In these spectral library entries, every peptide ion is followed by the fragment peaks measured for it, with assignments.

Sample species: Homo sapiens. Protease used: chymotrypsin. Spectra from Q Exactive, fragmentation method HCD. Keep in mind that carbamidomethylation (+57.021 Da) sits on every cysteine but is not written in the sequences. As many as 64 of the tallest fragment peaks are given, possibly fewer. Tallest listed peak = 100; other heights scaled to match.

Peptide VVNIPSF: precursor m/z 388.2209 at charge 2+
120.081 <90.8> (imm(F)); 125.399 <1.2>; 129.054 <5.9>; 129.102 <2.2>; 130.065 <1.4>
131.049 <1.5>; 132.102 <2.4>; 136.076 <2.5>; 139.087 <2.7>; 140.143 <2.7>
141.102 <1.2>; 147.064 <2.3>; 149.059 <2.6>; 157.097 <8.0> (internal PS-CO); 166.086 <77.1> (y1)
169.097 <1.5>; 169.134 <3.0>; 171.149 <42.5> (a2); 183.112 <4.0>; 185.092 <23.3> (internal PS)
185.107 <2.3>; 195.150 <1.6>; 197.128 <3.9>; 199.144 <28.3> (b2); 199.641 <1.8>
200.139 <23.1> (internal NI-CO); 207.113 <3.2>; 211.144 <1.9> (internal IP); 214.118 <15.1> (internal VN); 225.701 <2.2>
228.134 <8.6> (internal NI); 235.107 <3.9> (y2-H2O); 253.118 <24.5> (y2); 254.117 <1.3>; 256.166 <1.4>
263.101 <2.1>; 267.205 <1.6>; 268.165 <4.0>; 282.677 <1.5>; 284.161 <1.4>
296.196 <2.0>; 298.176 <1.4> (internal IPS); 310.177 <1.7>; 311.170 <1.4>; 313.187 <100.0> (b3)
327.202 <5.7> (internal VNI); 332.160 <19.0> (y3-H2O); 350.170 <32.7> (y3); 355.069 <2.8>; 355.197 <4.3>
365.706 <1.6>; 381.249 <3.0>; 398.275 <18.8> (a4); 410.241 <4.9>; 426.270 <18.0> (b4)
445.248 <1.4> (y4-H2O); 477.301 <1.3>; 480.227 <1.5>; 516.261 <3.1>; 523.325 <3.7> (b5)
565.340 <1.6>; 576.344 <1.5>; 618.387 <1.3>; 663.329 <1.6>
Reliability: highly likely, 90%
Competing matches: VNVLPSF (less likely, 10%)